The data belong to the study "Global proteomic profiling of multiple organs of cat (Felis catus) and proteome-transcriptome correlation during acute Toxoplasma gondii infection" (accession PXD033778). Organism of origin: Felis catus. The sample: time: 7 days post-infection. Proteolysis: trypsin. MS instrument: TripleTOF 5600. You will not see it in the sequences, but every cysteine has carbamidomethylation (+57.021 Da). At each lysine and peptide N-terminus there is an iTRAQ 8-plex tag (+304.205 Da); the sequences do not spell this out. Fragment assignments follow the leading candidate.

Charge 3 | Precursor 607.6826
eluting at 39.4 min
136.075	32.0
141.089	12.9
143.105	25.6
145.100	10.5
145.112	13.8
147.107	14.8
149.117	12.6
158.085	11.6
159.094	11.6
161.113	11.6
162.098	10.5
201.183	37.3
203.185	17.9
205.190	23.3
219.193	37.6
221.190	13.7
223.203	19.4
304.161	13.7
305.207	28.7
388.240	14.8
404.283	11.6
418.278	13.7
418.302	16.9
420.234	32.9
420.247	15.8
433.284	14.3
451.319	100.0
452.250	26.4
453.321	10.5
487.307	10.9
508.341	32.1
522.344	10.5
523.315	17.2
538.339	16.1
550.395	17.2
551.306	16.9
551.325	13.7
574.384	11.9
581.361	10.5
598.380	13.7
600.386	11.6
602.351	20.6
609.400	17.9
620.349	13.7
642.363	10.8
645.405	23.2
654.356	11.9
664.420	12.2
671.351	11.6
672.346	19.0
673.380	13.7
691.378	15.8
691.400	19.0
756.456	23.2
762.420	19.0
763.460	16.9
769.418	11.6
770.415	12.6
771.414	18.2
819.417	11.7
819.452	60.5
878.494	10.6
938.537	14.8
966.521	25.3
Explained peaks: 451.319 = y1 | 819.452 = b6 | 420.234 = b1 | 508.341 = y2 | 966.521 = b7 | 756.456 = y4 | 602.351 = b3-H2O | 691.400 = b4 | 762.420 = b5 | 620.349 = b3 | 673.380 = b4-H2O
Best hit: DLSAAGFVFTGK, probability 0.99
Modifications: only the fixed ones
Molecular formula: C70[13C]14H133N19[15N]2O23
Calculated monoisotopic mass: 1820.0294 Da
Cleavages seen: 9 of 11
Protein: NACHT domain-containing protein (NAIP, A0ABI8A9A1)
Protein positions: 180-191
Precursor neutral mass: 1820.026 Da